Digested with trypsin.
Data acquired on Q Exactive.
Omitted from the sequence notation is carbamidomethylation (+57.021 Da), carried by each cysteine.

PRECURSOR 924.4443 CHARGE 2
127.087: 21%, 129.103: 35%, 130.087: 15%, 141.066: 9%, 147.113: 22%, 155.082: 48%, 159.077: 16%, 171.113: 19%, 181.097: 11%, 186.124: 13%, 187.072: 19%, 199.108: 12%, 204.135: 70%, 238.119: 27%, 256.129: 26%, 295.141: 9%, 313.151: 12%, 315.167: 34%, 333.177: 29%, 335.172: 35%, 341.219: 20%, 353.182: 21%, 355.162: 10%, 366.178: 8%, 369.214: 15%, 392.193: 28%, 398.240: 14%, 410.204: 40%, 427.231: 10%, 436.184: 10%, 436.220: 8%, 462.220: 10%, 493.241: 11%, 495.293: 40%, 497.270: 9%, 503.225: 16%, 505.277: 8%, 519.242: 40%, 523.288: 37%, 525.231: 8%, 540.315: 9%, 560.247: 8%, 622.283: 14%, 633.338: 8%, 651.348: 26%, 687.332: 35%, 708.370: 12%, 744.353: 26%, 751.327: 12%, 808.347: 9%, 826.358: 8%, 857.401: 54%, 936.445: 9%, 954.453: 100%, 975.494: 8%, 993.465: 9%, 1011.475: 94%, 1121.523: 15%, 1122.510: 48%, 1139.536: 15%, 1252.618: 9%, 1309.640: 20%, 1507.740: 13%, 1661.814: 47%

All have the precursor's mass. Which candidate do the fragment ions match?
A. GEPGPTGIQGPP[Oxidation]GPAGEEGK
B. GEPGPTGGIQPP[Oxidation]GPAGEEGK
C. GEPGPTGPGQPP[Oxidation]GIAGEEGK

GEPGPTGIQGPP[Oxidation]GPAGEEGK, option A. Matched b and y ions: 16 for A, 14 for B and 10 for C.

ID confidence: probable, 90%
Fragment ions: int(PG-CO) at 127.09; y1-H2O at 129.10; y1-NH3 at 130.09; y1 at 147.11; int(PG) at 155.08; a2 at 159.08; int(GI) at 171.11; int(PT-H2O) at 181.10; y2-H2O at 186.12; b2 at 187.07; int(PT) at 199.11; y2 at 204.14; a3 at 256.13; int(GPTG) at 313.15; y3-H2O at 315.17; y3 at 333.18; int(PGPT) at 353.18; int(PAGE) at 355.16; int(PTGI) at 369.21; int(PGPTG) at 410.20; int(PP[Oxidation]GPA) at 436.22; y4 at 462.22; int(PP[Oxidation]GPAG) at 493.24; int(PTGIQ) at 497.27; y5 at 519.24; int(PGPTGI) at 523.29; int(P[Oxidation]GPAGE) at 525.23; y7 at 687.33; y8 at 744.35; y9 at 857.40; y10-H2O at 936.45; y10 at 954.45; y11-H2O at 993.47; y11 at 1011.48; y12-H2O at 1121.52; y12-NH3 at 1122.51; y12 at 1139.54; y13 at 1252.62; y14 at 1309.64; y16 at 1507.74; y18 at 1661.81